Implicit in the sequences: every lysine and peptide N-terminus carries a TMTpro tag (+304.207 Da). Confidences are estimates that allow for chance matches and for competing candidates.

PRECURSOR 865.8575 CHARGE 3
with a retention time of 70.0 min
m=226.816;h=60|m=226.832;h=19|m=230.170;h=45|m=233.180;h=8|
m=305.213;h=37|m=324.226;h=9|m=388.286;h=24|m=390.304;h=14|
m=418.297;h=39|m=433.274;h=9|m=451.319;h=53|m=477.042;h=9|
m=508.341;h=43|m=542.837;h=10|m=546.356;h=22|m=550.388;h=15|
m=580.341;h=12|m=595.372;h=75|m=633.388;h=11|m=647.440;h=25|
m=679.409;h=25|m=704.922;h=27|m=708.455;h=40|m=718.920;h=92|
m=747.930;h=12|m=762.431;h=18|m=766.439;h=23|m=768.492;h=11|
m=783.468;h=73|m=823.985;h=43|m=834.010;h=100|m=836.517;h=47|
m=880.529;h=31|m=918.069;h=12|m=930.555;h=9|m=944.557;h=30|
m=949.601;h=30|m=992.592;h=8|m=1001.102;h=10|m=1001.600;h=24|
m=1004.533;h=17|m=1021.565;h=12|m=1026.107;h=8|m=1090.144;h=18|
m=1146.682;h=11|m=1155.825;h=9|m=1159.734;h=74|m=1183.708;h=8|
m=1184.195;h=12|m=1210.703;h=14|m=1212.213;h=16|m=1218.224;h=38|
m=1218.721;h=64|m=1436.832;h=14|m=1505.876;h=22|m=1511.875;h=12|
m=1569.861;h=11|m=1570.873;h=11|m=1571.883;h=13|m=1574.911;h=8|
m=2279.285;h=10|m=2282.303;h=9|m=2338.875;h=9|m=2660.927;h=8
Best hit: LQSEQNKPLLQLSGK
Confidence: near certain, 99%
Modifications: only the fixed ones
Chemical formula: C97[13C]21H202N24[15N]6O33
Calculated mass: 2594.5577 Da
From protein: Transcription regulator containing cAMP-binding domain (Bd2591, Q6MK23)
Residues: 158-172
Species: Bdellovibrio bacteriovorus
Measured neutral mass: 2594.551 Da
What each peak is:
ion	m/z
tag ion	305.213
internal-PLL	324.226
a1	390.304
b1	418.297
y1	451.319
y2	508.341
b2	546.356
y3	595.372
b3	633.388
y4	708.455
b7(2+)	718.920
b4	762.431
b9(2+)	823.985
y5	836.517
b10(2+)	880.529
b11(2+)	944.557
y6	949.601
b12-17(2+)	992.592
b12(2+)	1001.102
b6	1004.533
y8	1159.734
b7	1436.832

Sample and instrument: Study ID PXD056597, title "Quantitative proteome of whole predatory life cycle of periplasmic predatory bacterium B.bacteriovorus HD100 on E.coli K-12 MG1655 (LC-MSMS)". The sample was sourced from Bdellovibrio bacteriovorus HD100. The sample: strain: HD100 and K-12 MG1655; material: cell pellet; genotype: wild type; medium: Ca/HEPES buffer. The peptides come from proteins digested with trypsin. Spectra from Orbitrap Fusion Lumos.